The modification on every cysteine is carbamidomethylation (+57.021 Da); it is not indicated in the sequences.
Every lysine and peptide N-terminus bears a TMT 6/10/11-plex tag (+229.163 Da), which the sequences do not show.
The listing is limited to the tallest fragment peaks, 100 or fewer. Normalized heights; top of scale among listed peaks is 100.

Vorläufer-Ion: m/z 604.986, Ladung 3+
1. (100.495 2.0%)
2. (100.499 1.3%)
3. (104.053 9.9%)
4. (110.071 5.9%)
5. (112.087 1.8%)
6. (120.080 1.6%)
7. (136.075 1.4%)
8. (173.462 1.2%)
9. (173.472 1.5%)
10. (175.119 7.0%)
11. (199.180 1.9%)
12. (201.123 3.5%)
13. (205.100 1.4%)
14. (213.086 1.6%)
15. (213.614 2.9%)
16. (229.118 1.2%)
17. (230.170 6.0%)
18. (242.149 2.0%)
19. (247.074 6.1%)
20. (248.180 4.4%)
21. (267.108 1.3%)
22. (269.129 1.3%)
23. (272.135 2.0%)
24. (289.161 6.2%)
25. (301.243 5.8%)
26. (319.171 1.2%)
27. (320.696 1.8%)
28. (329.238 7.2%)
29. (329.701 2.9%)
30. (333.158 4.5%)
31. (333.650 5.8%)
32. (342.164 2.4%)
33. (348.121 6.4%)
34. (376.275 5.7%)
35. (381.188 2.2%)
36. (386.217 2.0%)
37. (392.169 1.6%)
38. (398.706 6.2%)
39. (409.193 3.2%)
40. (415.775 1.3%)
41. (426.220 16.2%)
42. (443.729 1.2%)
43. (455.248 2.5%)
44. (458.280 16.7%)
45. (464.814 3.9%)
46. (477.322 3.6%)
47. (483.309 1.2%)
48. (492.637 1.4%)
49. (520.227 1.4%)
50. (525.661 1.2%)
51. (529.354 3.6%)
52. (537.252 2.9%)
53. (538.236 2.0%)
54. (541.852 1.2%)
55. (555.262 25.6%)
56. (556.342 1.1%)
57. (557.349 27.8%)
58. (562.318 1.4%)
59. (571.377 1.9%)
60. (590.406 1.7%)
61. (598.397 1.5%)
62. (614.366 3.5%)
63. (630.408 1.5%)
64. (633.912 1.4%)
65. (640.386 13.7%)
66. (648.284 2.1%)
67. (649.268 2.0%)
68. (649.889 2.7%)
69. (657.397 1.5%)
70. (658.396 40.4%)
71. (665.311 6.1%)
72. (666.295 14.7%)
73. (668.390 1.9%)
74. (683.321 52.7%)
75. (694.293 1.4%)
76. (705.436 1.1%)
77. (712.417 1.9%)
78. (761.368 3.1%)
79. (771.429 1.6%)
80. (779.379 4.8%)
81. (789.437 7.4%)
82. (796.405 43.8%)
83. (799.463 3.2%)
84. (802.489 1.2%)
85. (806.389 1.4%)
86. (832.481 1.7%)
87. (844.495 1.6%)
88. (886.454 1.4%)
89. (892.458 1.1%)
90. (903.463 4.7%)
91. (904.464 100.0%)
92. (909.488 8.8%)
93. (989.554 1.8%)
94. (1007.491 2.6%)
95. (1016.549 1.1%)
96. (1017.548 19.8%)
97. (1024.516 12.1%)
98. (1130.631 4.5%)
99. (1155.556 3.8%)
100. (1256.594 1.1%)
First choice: VEVTMDILQEHNR, secure
Modifications: only the fixed ones
Elemental formula: C74[13C]4H130N21[15N]O25S
Monoisotopic mass: 1811.9403 Da
Cleavages seen: 12 of 12
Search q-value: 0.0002
Protein's organism: Chaetomium thermophilum
Observed mass: 1811.936 Da
Order not shown by the fragments: none
Peak labels:
904.46 b6
683.32 y5
796.41 y6
658.40 b4
557.35 b3
555.26 y4
1017.55 b7
458.28 b2
426.22 y3
666.30 y5-NH3
640.39 b4-H2O
1024.52 y8
104.05 M immonium
909.49 y7
789.44 b5
329.24 b1
175.12 y1
348.12 int TMD
398.71 y6++
289.16 y2
247.07 int MD
665.31 y5-H2O
230.17 whole tag
110.07 H immonium
301.24 a1
333.65 y5-NH3++
779.38 y6-NH3
333.16 y5-H2O++
1130.63 b8
1155.56 y9
529.35 a3
201.12 int VT
409.19 y3-NH3
213.61 y3++
537.25 y4-H2O
1007.49 y8-NH3
455.25 y7++
342.16 y5++
242.15 int LQ
538.24 y4-NH3
272.14 y2-NH3
989.55 a7
112.09 R-NH3 immonium
771.43 b5-H2O
205.10 y3-NH3++
886.45 b6-H2O
267.11 int EH
269.13 y4-H2O++
229.12 int EV
892.46 y7-NH3
1256.59 y10

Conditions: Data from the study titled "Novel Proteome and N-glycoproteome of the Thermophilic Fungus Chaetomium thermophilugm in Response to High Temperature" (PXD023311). The sample was sourced from Thermochaetoides thermophila. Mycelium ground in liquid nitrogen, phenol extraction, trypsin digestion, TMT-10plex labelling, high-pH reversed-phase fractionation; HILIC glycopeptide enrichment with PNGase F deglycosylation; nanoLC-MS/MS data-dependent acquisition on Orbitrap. Sample details: strain: CGMCC 3.17990; material: mycelium; medium: CCM medium; time: 3 days growth; temperature: 30, 50 and 55 °C mixed in one TMT set; fraction: 15. Protein digestion was performed with trypsin. Instrument: Q Exactive Plus (fragmentation by HCD).